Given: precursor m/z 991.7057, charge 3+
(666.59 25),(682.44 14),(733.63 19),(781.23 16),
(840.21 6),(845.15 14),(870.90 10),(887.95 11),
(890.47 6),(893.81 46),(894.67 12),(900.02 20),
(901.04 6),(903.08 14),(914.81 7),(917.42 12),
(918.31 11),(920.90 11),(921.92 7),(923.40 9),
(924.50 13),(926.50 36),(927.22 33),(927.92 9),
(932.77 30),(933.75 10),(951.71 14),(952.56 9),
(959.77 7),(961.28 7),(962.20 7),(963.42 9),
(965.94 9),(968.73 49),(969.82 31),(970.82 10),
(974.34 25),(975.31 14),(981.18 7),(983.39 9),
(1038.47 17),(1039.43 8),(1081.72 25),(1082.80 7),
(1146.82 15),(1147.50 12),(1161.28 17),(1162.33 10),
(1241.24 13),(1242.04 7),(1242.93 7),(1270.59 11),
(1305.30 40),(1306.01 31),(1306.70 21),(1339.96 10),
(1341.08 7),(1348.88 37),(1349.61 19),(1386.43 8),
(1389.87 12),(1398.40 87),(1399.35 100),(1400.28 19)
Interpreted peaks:
- y8, 1038.47
- y13++, 845.15
- y15++ +C[Carbamidomethyl]V, 974.34
- y18++ +PSC[Carbamidomethyl], 1146.82
- y21++ +YC[Carbamidomethyl]R, 1386.43
- b5, 682.44
- b14++, 890.47
- b15++ +R, 968.73
- b18++ +PQC[Carbamidomethyl], 1161.28
- b19++ +C[Carbamidomethyl], 1241.24
- b20++ +Q, 1305.30
- b21++ +S, 1348.88
- b22++ +V, 1398.40
- b22+++, 932.77
- y7-H2O, 923.40
- y8 iso1, 1039.43
Top hit: TTYC[Carbamidomethyl]RPSC[Carbamidomethyl]C[Carbamidomethyl]VSSC[Carbamidomethyl]C[Carbamidomethyl]RPQC[Carbamidomethyl]C[Carbamidomethyl]QSVC[Carbamidomethyl]
Certainty: very strong, 99%
Modified residues: carbamidomethylation on C4, carbamidomethylation on C8, carbamidomethylation on C9, carbamidomethylation on C13, carbamidomethylation on C14, carbamidomethylation on C18, carbamidomethylation on C19 and carbamidomethylation on C23; Chemical formula: C111H181N39O41S8; Theoretical neutral mass: 2972.1043 Da; Error: -3.0 ppm; Share of listed intensity explained: 34%; Bond coverage: 11 of 22; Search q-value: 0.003; Species: Homo sapiens; Neutral mass: 2972.095 Da

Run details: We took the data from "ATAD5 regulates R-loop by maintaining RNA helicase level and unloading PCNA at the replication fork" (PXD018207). The origin of the sample is Homo sapiens. Sample conditions: strain: HEK293T; material: nuclear extract; extract: Strep-Tactin pull-down. Peptides were produced with trypsin as the protease. Acquired on Orbitrap Fusion Lumos with CID. The fragment scans are low resolution (about ±0.5 m/z).